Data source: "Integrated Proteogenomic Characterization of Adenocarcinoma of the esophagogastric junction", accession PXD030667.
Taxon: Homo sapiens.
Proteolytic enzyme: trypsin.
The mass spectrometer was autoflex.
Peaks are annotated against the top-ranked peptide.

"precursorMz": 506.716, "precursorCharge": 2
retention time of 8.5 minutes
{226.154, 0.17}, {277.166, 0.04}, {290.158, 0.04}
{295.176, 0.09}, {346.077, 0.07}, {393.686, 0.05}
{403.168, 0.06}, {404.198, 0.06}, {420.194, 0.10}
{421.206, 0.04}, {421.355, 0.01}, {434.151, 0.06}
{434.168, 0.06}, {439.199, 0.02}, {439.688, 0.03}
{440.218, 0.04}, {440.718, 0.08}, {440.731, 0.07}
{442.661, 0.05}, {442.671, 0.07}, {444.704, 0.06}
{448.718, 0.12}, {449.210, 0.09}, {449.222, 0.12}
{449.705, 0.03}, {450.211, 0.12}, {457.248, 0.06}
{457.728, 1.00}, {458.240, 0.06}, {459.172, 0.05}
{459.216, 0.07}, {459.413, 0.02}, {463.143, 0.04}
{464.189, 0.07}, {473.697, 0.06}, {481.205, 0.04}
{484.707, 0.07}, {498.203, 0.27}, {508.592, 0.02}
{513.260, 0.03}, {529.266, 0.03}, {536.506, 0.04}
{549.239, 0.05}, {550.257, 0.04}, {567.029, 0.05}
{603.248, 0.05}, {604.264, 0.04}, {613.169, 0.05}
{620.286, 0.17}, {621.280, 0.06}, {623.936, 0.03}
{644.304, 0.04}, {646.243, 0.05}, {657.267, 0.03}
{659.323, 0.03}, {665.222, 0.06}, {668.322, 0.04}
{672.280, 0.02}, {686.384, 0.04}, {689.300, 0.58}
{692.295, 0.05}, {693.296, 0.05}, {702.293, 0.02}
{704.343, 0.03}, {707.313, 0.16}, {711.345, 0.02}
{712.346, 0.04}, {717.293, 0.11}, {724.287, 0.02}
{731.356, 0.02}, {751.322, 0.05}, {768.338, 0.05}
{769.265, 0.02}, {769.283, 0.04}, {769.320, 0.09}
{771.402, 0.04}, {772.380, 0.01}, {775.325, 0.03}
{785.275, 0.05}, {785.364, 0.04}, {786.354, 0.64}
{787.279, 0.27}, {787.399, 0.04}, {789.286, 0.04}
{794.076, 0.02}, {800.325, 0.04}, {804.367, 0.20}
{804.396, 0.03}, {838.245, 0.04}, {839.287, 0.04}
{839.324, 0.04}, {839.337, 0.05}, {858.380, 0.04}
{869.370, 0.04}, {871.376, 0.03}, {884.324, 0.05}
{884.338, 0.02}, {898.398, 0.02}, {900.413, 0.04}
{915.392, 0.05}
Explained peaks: 549.239 is y4, 620.286 is y5 +A, 787.279 is y6 +S[Phospho], 884.338 is y7 +P, 442.671 is y7^2+, 226.154 is b2 +KP, 464.189 is b4 +S[Phospho]A, 724.287 is b6 +EM, 603.248 is y5-NH3, 689.300 is y6-H3PO4, 769.265 is y6-H2O, 786.354 is y7-H3PO4, 393.686 is y7-H3PO4^2+, 434.151 is y7-NH3^2+, 295.176 is b3-H3PO4, 457.728 is precursor-H3PO4^2+, 498.203 is precursor-NH3^2+
What it could be:
* KPS[Phospho]AEMNR	almost certain, 98%
Chemical formula: C37H66N13O16PS
Theoretical neutral mass: 1011.4209 Da
Cleavages seen: 5 of 7
Protein match: Hematopoietic SH2 domain-containing protein (HSH2D, Q96JZ2)
Species: Homo sapiens
Observed mass: 1011.417 Da
Order taken from the database: E5-M6, N7-R8